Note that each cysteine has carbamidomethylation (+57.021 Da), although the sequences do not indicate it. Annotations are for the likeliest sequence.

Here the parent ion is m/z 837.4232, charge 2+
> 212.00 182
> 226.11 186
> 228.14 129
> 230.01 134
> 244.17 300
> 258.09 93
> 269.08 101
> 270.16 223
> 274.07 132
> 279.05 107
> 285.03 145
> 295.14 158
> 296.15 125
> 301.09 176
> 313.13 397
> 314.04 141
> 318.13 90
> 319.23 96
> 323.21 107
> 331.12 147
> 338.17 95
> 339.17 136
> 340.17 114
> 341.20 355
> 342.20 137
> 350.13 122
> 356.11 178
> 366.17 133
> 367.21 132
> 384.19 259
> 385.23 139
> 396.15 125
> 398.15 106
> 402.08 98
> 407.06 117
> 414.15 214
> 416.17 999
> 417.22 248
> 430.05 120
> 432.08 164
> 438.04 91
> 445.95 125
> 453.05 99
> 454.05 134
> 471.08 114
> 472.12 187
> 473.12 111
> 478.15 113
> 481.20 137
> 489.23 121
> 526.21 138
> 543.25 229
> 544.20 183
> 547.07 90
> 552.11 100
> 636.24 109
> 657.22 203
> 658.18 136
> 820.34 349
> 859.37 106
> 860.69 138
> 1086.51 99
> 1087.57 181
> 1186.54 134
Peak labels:
319.23 → y3 +GDK
416.17 → y4 +P
657.22 → y6 +LK
859.37 → y8 +SN[Deamidated]
1086.51 → y10 +NL
244.17 → b2 +EN
331.12 → b3 +S
402.08 → b4 +A
489.23 → b5 +S
301.09 → y3-H2O
398.15 → y4-H2O
226.11 → b2-H2O
313.13 → b3-H2O
384.19 → b4-H2O
471.08 → b5-H2O
472.12 → b5-NH3
417.22 → y4 13C
ID: ENSASVNLSN[Deamidated]LKPGDK
Chance of being right: 0.90
Modifications: deamidation on N10; Monoisotopic mass: 1672.8268 Da; Error: +3.0 ppm; Intensity explained: 36%; Bond coverage: 9 of 15; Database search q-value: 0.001; Observed mass: 1672.832 Da

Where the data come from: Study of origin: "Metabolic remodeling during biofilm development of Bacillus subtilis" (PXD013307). Sample organism: Bacillus subtilis subsp. subtilis NCIB 3610 = ATCC 6051 = DSM 10. Sample details: strain: NCIB 3610; material: pellicle biofilm cells; time: 28 h. Proteolysis was carried out with trypsin. Spectra were acquired by HCD fragmentation. The fragment scans are low resolution (about ±0.5 m/z).